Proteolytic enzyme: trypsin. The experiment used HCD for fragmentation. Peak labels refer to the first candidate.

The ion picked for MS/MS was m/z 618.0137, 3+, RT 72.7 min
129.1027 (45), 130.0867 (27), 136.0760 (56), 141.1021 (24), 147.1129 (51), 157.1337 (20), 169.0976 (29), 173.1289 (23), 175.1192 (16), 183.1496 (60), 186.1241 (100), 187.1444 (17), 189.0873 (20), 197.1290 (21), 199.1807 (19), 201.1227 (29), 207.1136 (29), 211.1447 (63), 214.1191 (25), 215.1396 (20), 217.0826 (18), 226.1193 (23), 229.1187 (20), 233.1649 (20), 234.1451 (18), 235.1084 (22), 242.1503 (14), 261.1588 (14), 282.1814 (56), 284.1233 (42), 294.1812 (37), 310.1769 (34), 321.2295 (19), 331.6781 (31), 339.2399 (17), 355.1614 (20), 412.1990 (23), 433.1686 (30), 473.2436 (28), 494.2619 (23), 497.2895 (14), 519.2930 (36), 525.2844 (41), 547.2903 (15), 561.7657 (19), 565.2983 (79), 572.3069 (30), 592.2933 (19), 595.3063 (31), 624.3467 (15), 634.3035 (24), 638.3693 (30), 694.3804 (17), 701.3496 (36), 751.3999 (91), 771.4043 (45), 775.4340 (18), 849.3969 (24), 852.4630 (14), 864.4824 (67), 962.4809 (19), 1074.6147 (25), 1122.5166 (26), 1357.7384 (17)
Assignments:
y1 +K: 147.1129
y2 +F: 294.1812
y4 +EA: 494.2619
y5 +T: 595.3063
y6 +V: 694.3804
y7 +G: 751.3999
y8 +L: 864.4824
y10 +PI: 1074.6147
y13 +PAD: 1357.7384
b2 +NV: 214.1191
y1-H2O: 129.1027
y1-NH3: 130.0867
a2: 186.1241
PLA internal: 282.1814
PAD internal: 284.1233
APAD internal: 355.1614
PLAPAD internal: 565.2983
ID: NVPLAPADPILGVTEAFK
Confidence in the match: firm
Mods: none
Formula: C86H138N20O25
Mass error: +2.7 ppm
Explained intensity: 39%
Bonds covered: 10 of 17
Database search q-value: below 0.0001
Precursor neutral mass: 1851.019 Da
Order taken from the database: N1-V2, P3-A5, P6-D8, P9-I10, E15-A16